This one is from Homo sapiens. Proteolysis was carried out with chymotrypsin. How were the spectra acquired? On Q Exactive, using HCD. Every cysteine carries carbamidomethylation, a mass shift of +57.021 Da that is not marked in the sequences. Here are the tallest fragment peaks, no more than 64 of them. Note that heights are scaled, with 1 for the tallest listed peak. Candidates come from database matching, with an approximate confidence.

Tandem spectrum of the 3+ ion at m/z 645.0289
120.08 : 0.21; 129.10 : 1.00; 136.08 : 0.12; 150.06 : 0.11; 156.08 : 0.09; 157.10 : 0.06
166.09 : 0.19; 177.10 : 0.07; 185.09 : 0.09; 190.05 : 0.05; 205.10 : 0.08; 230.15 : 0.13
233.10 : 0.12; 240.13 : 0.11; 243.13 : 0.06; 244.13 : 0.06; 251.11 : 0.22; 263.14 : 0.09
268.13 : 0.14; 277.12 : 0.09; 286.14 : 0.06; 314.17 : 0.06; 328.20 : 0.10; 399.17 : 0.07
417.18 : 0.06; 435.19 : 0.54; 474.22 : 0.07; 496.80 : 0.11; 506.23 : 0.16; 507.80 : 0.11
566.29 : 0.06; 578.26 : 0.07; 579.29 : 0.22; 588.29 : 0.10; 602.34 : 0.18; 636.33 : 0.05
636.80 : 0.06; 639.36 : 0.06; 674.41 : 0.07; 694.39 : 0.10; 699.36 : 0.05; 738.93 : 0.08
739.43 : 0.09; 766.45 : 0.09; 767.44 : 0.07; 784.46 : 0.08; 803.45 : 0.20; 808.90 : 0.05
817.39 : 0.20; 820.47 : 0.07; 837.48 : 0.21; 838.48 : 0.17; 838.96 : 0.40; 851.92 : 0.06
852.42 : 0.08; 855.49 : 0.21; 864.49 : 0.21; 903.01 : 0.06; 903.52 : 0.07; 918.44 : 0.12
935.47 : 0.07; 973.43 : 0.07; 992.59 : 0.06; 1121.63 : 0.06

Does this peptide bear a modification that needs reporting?
No, none to report.

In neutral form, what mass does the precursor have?
(m/z − 1.00728) × 3 = 1932.065 Da.

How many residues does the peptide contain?
The peptide has 17 residues.

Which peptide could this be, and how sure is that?
GAKAEEILEKGLKVREY
Confidence: 99%

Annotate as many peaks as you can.
838.96 [y14++] | 864.49 [y7] | 120.08 [b3-H2O++] | 803.45 [y13++] | 602.34 [y15+++] | 136.08 [imm. Y] | 496.80 [y8++] | 240.13 [b3-NH3] | 694.39 [y5] | 328.20 [b4] | 739.43 [y12++ isotope] | 738.93 [y12++] | 674.41 [y11++] | 903.52 [y15++ isotope] | 992.59 [y8] | 566.29 [y4] | 903.01 [y15++] | 639.36 [prec-NH3+++] | 1121.63 [y9] | 699.36 [b7]